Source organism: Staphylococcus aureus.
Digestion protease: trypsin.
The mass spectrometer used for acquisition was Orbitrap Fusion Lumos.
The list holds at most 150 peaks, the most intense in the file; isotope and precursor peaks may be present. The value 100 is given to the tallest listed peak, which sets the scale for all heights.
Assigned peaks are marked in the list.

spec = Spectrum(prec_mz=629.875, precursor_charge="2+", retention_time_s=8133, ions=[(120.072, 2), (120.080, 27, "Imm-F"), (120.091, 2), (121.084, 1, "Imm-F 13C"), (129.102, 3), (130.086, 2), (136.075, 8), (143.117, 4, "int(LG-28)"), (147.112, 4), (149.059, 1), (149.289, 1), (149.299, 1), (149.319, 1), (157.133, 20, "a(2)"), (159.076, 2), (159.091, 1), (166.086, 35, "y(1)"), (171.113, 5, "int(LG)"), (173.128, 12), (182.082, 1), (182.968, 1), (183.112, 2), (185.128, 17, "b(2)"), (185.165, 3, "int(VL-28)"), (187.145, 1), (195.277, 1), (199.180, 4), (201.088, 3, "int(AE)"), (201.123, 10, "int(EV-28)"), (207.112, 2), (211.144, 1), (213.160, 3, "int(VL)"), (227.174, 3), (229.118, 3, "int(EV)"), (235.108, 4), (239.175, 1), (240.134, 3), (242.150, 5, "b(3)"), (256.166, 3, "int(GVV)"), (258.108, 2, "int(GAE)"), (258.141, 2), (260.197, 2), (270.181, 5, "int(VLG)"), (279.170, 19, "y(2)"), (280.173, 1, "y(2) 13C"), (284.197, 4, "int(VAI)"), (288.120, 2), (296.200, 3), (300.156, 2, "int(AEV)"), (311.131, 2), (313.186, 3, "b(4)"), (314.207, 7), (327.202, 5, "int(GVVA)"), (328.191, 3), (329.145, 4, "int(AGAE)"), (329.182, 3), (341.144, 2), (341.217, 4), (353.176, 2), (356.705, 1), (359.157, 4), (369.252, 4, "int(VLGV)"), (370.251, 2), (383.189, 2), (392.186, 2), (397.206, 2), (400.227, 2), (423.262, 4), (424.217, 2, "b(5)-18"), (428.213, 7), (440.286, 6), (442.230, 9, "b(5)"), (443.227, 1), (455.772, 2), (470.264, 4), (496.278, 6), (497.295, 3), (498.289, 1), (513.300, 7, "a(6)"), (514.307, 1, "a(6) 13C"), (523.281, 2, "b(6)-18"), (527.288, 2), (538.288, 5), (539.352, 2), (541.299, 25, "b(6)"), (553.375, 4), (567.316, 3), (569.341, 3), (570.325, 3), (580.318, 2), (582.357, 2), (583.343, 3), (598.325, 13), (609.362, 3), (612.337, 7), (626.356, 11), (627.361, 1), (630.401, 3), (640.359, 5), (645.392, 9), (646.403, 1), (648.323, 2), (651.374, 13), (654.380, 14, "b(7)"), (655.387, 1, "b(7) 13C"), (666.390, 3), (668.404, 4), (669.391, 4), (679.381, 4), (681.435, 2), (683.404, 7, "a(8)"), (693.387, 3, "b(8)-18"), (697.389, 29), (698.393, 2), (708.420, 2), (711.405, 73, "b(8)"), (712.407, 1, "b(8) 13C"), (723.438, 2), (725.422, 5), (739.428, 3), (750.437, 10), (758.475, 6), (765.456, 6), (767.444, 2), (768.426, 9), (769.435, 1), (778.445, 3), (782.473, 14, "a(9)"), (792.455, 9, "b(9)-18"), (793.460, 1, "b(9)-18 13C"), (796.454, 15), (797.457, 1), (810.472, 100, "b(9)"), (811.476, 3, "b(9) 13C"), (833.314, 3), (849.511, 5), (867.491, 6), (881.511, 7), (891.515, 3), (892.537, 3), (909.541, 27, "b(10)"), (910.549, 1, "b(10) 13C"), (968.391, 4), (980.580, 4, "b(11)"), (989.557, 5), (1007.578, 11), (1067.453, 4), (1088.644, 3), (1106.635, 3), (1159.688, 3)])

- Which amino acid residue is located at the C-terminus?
  Phenylalanine, F.

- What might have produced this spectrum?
  1. LAGAEVLGVVAIF | almost certain